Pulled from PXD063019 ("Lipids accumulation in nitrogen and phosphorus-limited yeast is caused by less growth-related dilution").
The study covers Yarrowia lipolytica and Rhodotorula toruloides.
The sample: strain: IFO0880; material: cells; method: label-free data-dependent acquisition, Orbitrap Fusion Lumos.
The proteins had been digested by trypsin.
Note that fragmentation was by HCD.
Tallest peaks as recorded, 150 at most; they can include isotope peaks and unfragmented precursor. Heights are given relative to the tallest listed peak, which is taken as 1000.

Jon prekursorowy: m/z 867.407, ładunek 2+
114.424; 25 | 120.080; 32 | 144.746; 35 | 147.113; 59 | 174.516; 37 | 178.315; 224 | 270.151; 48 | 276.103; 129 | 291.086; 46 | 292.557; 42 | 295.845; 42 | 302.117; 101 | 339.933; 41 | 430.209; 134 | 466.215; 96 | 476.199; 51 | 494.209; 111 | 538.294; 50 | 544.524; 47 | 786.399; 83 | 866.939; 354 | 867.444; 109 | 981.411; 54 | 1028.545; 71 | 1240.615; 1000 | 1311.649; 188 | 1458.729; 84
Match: AGM[Oxidation]FAPDEITFDYLK
Match probability: 99%
PTMs: oxidation on M3
Backbone bonds with an ion: 7 of 14
From protein: 3-isopropylmalate dehydratase (FGENESH: predicted gene_6.383, A0A0K3CGE4)
Protein positions: 238-252
Explained peaks:
mz,ion
1240.615,y10
1311.649,y11
430.209,b5-CH4SO
276.103,b3
494.209,b5
466.215,a5
1458.729,y12
786.399,y6
1028.545,y8
147.113,y1
476.199,b5-H2O
538.294,y4
120.080,Imm-F